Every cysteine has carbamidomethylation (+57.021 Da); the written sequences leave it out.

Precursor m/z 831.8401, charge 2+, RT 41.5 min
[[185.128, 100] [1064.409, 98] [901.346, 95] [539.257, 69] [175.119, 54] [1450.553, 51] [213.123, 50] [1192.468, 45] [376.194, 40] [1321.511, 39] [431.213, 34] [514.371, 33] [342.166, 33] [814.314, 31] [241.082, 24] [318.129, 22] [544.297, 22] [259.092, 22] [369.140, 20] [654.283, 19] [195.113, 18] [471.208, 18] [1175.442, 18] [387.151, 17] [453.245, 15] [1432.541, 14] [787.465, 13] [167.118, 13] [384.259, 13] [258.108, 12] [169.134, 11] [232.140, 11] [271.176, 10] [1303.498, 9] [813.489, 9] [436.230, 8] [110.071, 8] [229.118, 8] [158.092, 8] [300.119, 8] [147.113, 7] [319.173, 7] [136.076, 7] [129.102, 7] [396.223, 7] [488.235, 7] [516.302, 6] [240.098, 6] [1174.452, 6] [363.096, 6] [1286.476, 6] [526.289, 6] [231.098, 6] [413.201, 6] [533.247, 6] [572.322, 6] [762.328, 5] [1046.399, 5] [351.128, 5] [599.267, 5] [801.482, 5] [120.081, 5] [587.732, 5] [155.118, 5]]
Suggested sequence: [Acetyl]-AVEEQYSCDYGSGR (very strong)
Mods: acetylation on the N-terminus
Monoisotopic mass: 1661.6628 Da
Precursor mass error: +1.7 ppm
Bonds covered: 12 of 13
Protein: Solute carrier family 25 member 3 (SLC25A3, Q00325)
Protein's organism: Homo sapiens
Measured neutral mass: 1661.666 Da
Residues whose order the peaks leave open: A1-V2
Assigned peaks: 136.08 Imm-Y; 158.09 y1-NH3; 175.12 y1; 185.13 a2; 195.11 b2-H2O; 213.12 b2; 229.12 internal VE; 231.10 internal EE-CO; 232.14 y2; 240.10 internal EQ-H2O; 241.08 internal EE-H2O; 258.11 internal EQ; 259.09 internal EE; 319.17 y3; 342.17 b3; 363.10 internal SCD; 369.14 internal EEQ-H2O; 376.19 y4; 387.15 internal EEQ; 471.21 b4; 539.26 y5; 587.73 y10-H2O²⁺; 599.27 b5; 654.28 y6; 762.33 b6; 814.31 y7; 901.35 y8; 1046.40 y9-H2O; 1064.41 y9; 1174.45 y10-H2O; 1175.44 y10-NH3; 1192.47 y10; 1303.50 y11-H2O; 1321.51 y11; 1432.54 y12-H2O; 1450.55 y12

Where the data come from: In terms of species, the sample is from Homo sapiens. Recorded for this sample: clinical group: histologically normal; time: adult; material: heart; extract: SDS-PAGE gel protein fractionation; method: gel fractionation, LTQ Orbitrap Elite; fraction: 16. Fragmentation technique: HCD.